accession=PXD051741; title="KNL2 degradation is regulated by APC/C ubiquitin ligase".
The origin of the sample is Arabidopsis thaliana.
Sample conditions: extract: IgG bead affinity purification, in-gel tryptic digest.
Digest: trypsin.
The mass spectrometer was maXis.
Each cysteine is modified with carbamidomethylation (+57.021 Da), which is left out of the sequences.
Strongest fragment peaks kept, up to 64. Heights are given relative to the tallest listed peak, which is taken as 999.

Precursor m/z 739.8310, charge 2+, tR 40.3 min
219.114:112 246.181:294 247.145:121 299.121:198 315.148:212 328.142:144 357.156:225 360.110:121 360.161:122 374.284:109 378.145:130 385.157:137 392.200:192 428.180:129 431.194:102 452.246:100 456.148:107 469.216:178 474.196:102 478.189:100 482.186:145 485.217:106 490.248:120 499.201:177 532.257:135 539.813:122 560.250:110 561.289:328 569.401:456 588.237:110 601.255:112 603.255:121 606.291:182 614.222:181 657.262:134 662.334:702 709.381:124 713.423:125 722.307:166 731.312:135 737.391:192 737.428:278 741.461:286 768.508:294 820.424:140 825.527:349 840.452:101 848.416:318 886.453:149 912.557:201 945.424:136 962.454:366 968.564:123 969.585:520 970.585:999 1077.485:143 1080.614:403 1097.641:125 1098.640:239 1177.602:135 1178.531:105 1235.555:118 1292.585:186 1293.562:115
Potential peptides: {"WGGTDNWTAEDVK": "99%"}
Mass error: +0.1 ppm | Backbone bonds with an ion: 10 of 12 | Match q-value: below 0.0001 | Order taken from the database: E10-D11, V12-K13
Matched peaks: [(246.181, "y2"), (490.248, "y4"), (499.201, "b5-H2O"), (561.289, "y5"), (614.222, "b6-NH3"), (662.334, "y6"), (731.312, "precursor-NH3 2+"), (848.416, "y7"), (945.424, "y8-NH3"), (962.454, "y8"), (1077.485, "y9"), (1178.531, "y10"), (1235.555, "y11"), (1292.585, "y12")]